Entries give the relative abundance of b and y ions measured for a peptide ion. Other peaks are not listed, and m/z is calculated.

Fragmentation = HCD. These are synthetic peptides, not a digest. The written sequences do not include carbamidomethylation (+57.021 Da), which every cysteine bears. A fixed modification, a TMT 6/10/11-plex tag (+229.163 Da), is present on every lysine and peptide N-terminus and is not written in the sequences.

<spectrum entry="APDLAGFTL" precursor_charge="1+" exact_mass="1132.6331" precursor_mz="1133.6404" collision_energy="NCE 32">
<masses>233.150 301.207 398.260 508.277 513.287 621.361 626.371 697.408 754.430 833.440 901.498 1002.546</masses>
<heights>3 66 3 1 100 1 39 40 28 15 24 11</heights>
<ann>"y2" "b1" "b2" "y5" "b3" "y6" "b4" "b5" "b6" "y8" "b7" "b8"</ann>
</spectrum>

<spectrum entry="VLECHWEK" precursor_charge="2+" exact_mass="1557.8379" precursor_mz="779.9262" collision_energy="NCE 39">
<masses>329.239 376.276 414.732 434.731 442.323 494.747 505.318 527.771 559.269 571.365 592.292 615.811 691.398 731.396 828.457 868.455 988.487 1054.534 1117.530 1183.577 1230.614</masses>
<heights>100 79 4 4 47 3 57 2 1 64 2 8 70 46 30 45 21 12 13 15 20</heights>
<ann>"b1" "y1" "y4^2" "b5^2" "b2" "y5^2" "y2" "b6^2" "y6^2" "b3" "b7^2" "y7^2" "y3" "b4" "y4" "b5" "y5" "b6" "y6" "b7" "y7"</ann>
</spectrum>

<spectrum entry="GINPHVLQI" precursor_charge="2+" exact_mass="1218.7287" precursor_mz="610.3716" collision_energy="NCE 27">
<masses>260.160 373.245 374.719 400.276 424.253 472.313 480.795 514.319 544.824 609.372 611.371 706.425 748.430 847.499 960.583</masses>
<heights>11 12 70 2 97 2 73 13 100 1 4 4 15 18 9</heights>
<ann>"y2" "y3" "b5^2" "b2" "b6^2" "y4" "b7^2" "b3" "b8^2" "y5" "b4" "y6" "b5" "b6" "b7"</ann>
</spectrum>

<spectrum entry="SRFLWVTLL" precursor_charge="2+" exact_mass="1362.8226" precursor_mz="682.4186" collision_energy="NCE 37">
<masses>132.102 245.186 346.234 367.232 460.271 473.303 509.805 524.321 560.329 616.871 620.372 733.456 891.534 919.535 1018.604 1047.635 1119.651 1232.735</masses>
<heights>7 25 2 10 53 5 53 4 100 30 2 11 11 28 16 4 19 2</heights>
<ann>"y1" "y2" "y3" "b4^2" "b5^2" "b2" "b6^2" "y8^2" "b7^2" "b8^2" "b3" "b4" "y7" "b5" "b6" "y8" "b7" "b8"</ann>
</spectrum>